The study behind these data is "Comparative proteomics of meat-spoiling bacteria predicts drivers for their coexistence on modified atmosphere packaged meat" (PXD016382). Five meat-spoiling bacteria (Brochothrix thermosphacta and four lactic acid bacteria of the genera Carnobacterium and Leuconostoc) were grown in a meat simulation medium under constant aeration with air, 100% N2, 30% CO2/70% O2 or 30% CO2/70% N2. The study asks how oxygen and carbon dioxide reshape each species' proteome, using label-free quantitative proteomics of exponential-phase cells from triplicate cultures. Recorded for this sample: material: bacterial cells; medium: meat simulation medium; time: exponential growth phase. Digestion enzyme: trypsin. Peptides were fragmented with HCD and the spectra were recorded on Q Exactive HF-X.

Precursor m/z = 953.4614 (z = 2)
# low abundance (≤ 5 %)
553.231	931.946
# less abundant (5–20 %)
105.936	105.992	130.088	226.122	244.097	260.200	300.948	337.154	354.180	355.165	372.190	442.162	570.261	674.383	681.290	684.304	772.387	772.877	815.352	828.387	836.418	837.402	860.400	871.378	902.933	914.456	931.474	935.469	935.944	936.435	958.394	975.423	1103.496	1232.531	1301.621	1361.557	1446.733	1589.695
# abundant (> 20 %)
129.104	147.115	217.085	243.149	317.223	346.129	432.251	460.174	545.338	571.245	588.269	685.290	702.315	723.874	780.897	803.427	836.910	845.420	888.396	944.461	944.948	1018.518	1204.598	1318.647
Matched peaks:
| m/z | ion |
|---|---|
| 147.115 | y(1) |
| 260.200 | y(2) |
| 317.223 | y(3) |
| 432.251 | y(4) |
| 545.338 | y(5) |
| 674.383 | y(6) |
| 803.427 | y(7) |
| 1018.518 | y(9) |
| 1204.598 | y(10) |
| 1318.647 | y(11) |
| 1446.733 | y(12) |
| 723.874 | y(12)^2 |
| 780.897 | y(13)^2 |
| 845.420 | y(14)^2 |
| 902.933 | y(15)^2 |
| 217.085 | b(2) |
| 346.129 | b(3) |
| 460.174 | b(4) |
| 588.269 | b(5) |
| 702.315 | b(6) |
| 888.396 | b(7) |
| 975.423 | b(8) |
| 1103.496 | b(9) |
| 1232.531 | b(10) |
| 681.290 | b(11)^2 |
| 1589.695 | b(13) |
| 129.104 | y(1)-H2O |
| 130.088 | y(1)-NH3 |
| 914.456 | y(8)-NH3 |
| 1301.621 | y(11)-NH3 |
| 772.387 | y(13)-NH3^2 |
| 836.418 | y(14)-H2O^2 |
| 836.910 | y(14)-NH3^2 |
| 442.162 | b(4)-H2O |
| 570.261 | b(5)-H2O |
| 571.245 | b(5)-NH3 |
| 684.304 | b(6)-H2O |
| 685.290 | b(6)-NH3 |
| 871.378 | b(7)-NH3 |
| 958.394 | b(8)-NH3 |
| 815.352 | b(14)-NH3^2 |
| 860.400 | a(7) |
| 944.461 | p-H2O^2 |
| 944.948 | p-NH3^2 |
| 243.149 | int NK |
| 244.097 | int EN |
First choice: TDENKNWSQEEIDGIK (99%)
Intensity explained: 87%
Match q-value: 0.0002
Protein: DUF59 domain-containing protein (CKN69_10670, A0A2R8A0K3)
Position in protein: 2-17
Protein's organism: Carnobacterium divergens
Precursor neutral mass: 1904.908 Da